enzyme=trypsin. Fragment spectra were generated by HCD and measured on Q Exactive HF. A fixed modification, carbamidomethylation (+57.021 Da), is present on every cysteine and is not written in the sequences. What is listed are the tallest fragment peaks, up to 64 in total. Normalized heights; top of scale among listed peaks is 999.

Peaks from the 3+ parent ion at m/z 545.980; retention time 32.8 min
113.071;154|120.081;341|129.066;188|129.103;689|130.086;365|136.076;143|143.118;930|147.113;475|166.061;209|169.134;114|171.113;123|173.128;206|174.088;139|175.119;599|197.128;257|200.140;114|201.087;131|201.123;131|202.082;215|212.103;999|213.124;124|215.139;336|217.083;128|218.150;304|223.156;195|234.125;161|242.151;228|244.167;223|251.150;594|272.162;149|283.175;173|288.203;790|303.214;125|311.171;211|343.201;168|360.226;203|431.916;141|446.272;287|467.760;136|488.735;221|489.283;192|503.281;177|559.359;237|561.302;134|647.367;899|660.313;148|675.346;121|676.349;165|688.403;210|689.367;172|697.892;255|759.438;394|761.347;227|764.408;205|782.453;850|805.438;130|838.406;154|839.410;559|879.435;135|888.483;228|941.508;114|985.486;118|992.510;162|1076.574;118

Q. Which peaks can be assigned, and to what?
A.
* 147.11 = y1
* 218.15 = y2
* 360.23 = y4
* 941.51 = y10
* 647.37 = y13++
* 697.89 = y14++
* 129.07 = b2
* 242.15 = b3
* 343.20 = b4
* 489.28 = b10++
* 129.10 = y1-H2O
* 130.09 = y1-NH3
* 200.14 = y2-H2O
* 201.12 = y2-NH3
* 272.16 = y3-NH3

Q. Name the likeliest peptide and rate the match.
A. AGLTPVRPGQVAEAAAK
Conf.: near certain

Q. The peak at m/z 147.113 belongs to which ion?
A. The signal at m/z 147.113 corresponds to y1, namely the last residue (K), charge 1+.

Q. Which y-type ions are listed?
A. y1, y2, y4, y10, y13 and y14.

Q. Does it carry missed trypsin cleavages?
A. No, none.

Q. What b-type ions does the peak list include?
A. b2, b3, b4 and b10.